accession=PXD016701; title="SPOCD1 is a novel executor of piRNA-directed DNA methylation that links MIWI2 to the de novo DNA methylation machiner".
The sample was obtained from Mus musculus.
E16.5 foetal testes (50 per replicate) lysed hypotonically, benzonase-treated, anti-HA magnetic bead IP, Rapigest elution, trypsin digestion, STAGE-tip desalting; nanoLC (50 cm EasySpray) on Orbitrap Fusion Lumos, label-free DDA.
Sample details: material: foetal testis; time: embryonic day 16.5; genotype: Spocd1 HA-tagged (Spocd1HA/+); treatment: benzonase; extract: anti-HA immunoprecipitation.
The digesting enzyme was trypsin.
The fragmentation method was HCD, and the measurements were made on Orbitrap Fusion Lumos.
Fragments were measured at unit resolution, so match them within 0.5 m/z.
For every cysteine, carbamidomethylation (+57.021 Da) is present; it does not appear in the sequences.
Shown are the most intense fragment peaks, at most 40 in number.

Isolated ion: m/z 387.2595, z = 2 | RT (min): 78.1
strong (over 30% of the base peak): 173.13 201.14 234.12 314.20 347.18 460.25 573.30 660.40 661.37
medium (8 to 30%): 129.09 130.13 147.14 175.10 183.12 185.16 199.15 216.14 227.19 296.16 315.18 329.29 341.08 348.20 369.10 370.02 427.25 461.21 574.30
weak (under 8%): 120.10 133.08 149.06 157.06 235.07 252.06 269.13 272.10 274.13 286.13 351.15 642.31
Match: ISILLSK, almost certain, 98%
Monoisotopic mass: 772.5058 Da
Share of listed intensity explained: 74%
Backbone bonds with an ion: 6 of 6
Precursor neutral mass: 772.504 Da
Residues the ladder does not order: none
What each peak is: 129.09 = y1-H2O | 147.14 = y1 | 173.13 = a2 | 183.12 = b2-H2O | 201.14 = b2 | 216.14 = y2-H2O | 234.12 = y2 | 286.13 = a3 | 296.16 = b3-H2O | 314.20 = b3 | 347.18 = y3 | 427.25 = b4 | 460.25 = y4 | 461.21 = y4 13C | 573.30 = y5 | 574.30 = y5 13C | 642.31 = y6-H2O | 660.40 = y6 | 661.37 = y6 13C